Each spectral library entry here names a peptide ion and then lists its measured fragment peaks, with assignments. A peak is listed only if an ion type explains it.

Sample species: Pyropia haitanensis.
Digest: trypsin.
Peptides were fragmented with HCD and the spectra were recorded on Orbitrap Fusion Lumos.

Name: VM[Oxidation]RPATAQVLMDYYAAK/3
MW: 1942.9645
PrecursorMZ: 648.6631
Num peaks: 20
183.12 12 b2-CH4SO
201.12 18 y2-NH3
218.15 19 y2
289.19 22 y3
336.68 10 b6++
360.16 18 int LMD
363.20 18 b7-H2O++
372.21 17 b7++
431.20 42 y7++
436.23 59 b8++
485.77 21 b9++
615.32 36 y5
730.34 62 y6
743.39 59 b7
861.39 92 y7
871.45 100 b8
953.48 16 b9-NH3
970.51 37 b9
974.47 75 y8
1073.54 33 y9
Match confidence: firm

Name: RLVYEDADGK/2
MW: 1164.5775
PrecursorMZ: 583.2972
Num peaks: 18
129.10 30 y1-H2O
130.09 14 y1-NH3
147.11 19 y1
204.13 76 y2
319.16 16 y3
341.26 7 a3
369.26 12 b3
390.20 13 y4
479.18 8 int YEDA
574.29 17 prec-H2O++
574.79 19 prec-NH3++
661.37 20 b5
759.38 10 b6-NH3
776.40 81 b6
847.43 11 b7
945.43 10 b8-NH3
962.46 100 b8
1019.49 24 b9
Match confidence: firm

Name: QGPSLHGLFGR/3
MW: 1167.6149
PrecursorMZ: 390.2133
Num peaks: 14
110.07 58 Imm-H
120.08 14 Imm-F
158.09 9 a2
169.06 9 b2-NH3
175.12 18 y1
343.69 56 y6++
352.16 12 b4-H2O
379.21 23 y3
443.75 12 y8++
465.25 10 b5-H2O
492.29 19 y4
549.32 100 y5
686.38 21 y6
886.50 11 y8
Match confidence: firm

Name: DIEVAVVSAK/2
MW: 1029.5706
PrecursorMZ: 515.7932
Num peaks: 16
129.10 15 y1-H2O
130.09 4 y1-NH3
147.11 8 y1
201.12 100 a2
215.14 12 int IE-CO
218.15 5 y2
229.12 23 b2
243.13 9 int IE
300.16 7 int EVA
305.18 13 y3
358.16 8 b3
404.25 15 y4
503.32 7 y5
574.36 25 y6
673.42 16 y7
802.46 42 y8
Match confidence: firm